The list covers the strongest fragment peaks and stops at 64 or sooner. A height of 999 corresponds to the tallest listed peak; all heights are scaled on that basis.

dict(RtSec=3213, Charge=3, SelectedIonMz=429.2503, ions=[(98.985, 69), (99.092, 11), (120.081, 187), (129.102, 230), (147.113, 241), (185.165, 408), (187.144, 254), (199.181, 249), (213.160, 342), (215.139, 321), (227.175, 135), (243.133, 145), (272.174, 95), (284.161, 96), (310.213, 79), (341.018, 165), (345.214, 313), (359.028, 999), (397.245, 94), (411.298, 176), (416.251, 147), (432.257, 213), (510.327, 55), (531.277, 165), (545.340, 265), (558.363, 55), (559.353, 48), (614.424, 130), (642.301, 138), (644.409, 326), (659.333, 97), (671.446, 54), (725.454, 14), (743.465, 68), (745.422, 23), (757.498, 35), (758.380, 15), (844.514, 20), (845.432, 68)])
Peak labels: y1-H2O at 129.102 | y1 at 147.113 | a2 at 199.181 | b2 at 227.175 | b3-H2O at 310.213 | y3 at 345.214 | y4 at 416.251 | b5-H2O at 510.327 | y5 at 531.277 | y6-NH3 at 642.301 | y6 at 659.333 | y8 at 845.432
Suggested sequence: LITLSVQDAPTK
Match confidence: 0.99
Other candidates: -
Modified residues: none
Elemental formula: C57H100N14O19
Theoretical neutral mass: 1284.7289 Da
Error: +0.1 ppm
Intensity explained: 29%
Backbone bonds with an ion: 7 of 11
Protein match: Microprocessor complex subunit DGCR8 (Dgcr8, Q9EQM6)
Position in protein: 489-500
Species: Mus musculus
Order not fixed by the main ion series: T3-L4, S5-V6, P10-T11

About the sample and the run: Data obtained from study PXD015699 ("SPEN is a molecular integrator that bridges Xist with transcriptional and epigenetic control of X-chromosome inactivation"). The specimen is from Mus musculus. Recorded for this sample: material: nuclear extract; extract: GFP-trap immunoprecipitate. Proteins were cut into peptides with trypsin. Instrument: Q Exactive HF-X (fragmentation by HCD).